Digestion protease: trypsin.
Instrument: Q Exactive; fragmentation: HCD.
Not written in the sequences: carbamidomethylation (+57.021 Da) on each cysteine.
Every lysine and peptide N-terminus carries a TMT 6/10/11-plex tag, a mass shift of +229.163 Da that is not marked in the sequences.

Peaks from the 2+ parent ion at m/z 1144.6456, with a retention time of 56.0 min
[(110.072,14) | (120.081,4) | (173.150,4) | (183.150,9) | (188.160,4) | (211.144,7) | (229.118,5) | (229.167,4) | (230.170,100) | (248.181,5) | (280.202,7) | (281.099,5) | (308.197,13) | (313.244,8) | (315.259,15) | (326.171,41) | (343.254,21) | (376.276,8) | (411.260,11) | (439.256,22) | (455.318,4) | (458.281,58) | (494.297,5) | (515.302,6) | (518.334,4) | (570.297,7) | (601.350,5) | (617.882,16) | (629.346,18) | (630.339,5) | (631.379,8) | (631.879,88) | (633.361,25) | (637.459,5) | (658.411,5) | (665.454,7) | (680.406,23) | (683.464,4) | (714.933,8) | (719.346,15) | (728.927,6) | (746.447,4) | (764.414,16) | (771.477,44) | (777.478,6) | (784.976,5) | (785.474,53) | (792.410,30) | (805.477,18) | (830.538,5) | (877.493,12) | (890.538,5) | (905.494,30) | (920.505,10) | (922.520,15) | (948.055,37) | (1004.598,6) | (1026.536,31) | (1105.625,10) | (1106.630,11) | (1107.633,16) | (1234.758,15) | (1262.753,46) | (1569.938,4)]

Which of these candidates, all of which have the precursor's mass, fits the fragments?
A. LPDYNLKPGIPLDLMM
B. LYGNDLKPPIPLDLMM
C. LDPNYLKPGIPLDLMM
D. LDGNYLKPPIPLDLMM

D: LDGNYLKPPIPLDLMM.

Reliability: firm
Ions assigned: intact tag at 230.170, b2 at 458.281, b10^2 at 785.474, b7 at 1262.753, internal PLD at 326.171, b13^2 at 948.055, y9 at 1026.536, b6 at 905.494, b5 at 792.410, internal PPIPLD at 633.361, b8^2 at 680.406, internal IPLD at 439.256, b1 at 343.254, b4 at 629.346, a5 at 764.414, a1 at 315.259, y6 at 719.346, a7 at 1234.758, internal PPI at 308.197, a6 at 877.493, internal PLDLM at 570.297, internal LKPP at 665.454, b14^2 at 1004.598, b9^2 at 728.927, b3 at 515.302, y2 at 281.099, a4 at 601.350, b12^2 at 890.538, b10 at 1569.938, internal PPIPL at 518.334